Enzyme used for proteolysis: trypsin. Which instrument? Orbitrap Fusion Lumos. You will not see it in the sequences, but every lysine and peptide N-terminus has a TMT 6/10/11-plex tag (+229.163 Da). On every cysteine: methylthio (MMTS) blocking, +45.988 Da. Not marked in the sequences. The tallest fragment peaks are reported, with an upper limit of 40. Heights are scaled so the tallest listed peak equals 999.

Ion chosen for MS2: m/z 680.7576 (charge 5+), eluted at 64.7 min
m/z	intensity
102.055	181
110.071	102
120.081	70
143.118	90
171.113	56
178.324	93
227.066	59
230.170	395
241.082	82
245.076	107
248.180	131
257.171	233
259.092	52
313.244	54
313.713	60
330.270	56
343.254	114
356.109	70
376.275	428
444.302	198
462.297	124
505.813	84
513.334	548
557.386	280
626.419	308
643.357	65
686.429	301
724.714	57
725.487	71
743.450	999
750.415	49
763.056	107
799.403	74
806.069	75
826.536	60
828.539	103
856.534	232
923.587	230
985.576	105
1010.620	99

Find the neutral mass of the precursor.
That works out to 3398.752 Da: (m/z − 1.00728) × 5.

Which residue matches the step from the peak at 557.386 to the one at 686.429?
Spacing 129.043 -> glutamate (E), residue mass 129.043.

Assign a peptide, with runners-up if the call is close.
LTLEGLEEDEDDDDDKVSPTVLHK (0.99)

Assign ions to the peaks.
102.055 Imm-E | 110.071 Imm-H | 143.118 int(GL-CO) | 171.113 int(GL) | 227.066 int(ED-H2O) | 230.170 intact tag | 241.082 int(EE-H2O) | 245.076 int(ED) | 257.171 y2(2+) | 259.092 int(EE) | 313.713 y3(2+) | 343.254 b1 | 376.275 y1 | 444.302 b2 | 462.297 y6(2+) | 505.813 y7(2+) | 513.334 y2 | 557.386 b3 | 626.419 y3 | 686.429 b4 | 725.487 y4 | 743.450 b5 | 826.536 y5 | 828.539 a6 | 856.534 b6 | 923.587 y6 | 985.576 b7 | 1010.620 y7

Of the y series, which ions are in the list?
y1, y2, y3, y4, y5, y6 and y7.

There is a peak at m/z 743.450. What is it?
Peak m/z 743.450 -> b5: the first 5 residues (LTLEG), charge 1+.